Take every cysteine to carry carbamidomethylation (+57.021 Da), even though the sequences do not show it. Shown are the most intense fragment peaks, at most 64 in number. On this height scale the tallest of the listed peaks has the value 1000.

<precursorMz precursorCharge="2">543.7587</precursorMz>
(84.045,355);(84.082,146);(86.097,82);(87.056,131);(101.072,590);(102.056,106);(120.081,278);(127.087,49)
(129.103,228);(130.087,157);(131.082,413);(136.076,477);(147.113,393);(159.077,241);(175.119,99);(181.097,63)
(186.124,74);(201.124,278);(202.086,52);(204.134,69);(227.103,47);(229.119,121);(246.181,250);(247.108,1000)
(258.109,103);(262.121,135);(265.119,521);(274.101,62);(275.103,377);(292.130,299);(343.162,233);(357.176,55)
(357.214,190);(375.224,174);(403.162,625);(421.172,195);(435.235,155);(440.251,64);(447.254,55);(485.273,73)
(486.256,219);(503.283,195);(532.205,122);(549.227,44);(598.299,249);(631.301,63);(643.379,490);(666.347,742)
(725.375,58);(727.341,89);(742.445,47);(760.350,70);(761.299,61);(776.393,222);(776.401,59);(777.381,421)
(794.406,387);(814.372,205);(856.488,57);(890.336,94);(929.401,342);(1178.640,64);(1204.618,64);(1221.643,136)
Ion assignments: 666.347 y5, 403.162 b3-H2O, 101.072 Q immonium, 265.119 a2, 136.076 Y immonium, 777.381 y6-NH3, 147.113 y1, 794.406 y6, 275.103 b2-H2O, 84.045 E-H2O immonium, 292.130 int(YQ), 201.124 int(EV-CO), 246.181 y2, 129.103 y1-H2O, 776.393 y6-H2O, 486.256 y4-NH3, 421.172 b3, 503.283 y4, 357.214 y3-H2O, 375.224 y3, 130.087 y1-NH3, 84.082 K-NH3 immonium, 229.119 int(EV), 102.056 a1, 258.109 int(QE), 485.273 y4-H2O, 357.176 int(QEV)
Leading candidate: EYQYQEVK [secure, 99%]
Modifications: none | Molecular formula: C49H71N11O17 | Mass error: -0.1 ppm | Intensity explained: 58% | Backbone bonds with an ion: 6 of 7 | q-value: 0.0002 | Measured neutral mass: 1085.503 Da | Order not shown by the fragments: E1-Y2

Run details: Sampled organism(s): Enterobacter cloacae. Conditions of this sample: strain: ATCC 23355; material: cell lysate; extract: streptavidin enrichment of click-labelled proteins. Proteins were subjected to digestion with trypsin. The spectra were recorded on Q Exactive Plus. Fragment m/z values are singly charged equivalents where a charge could be assigned, and as recorded otherwise.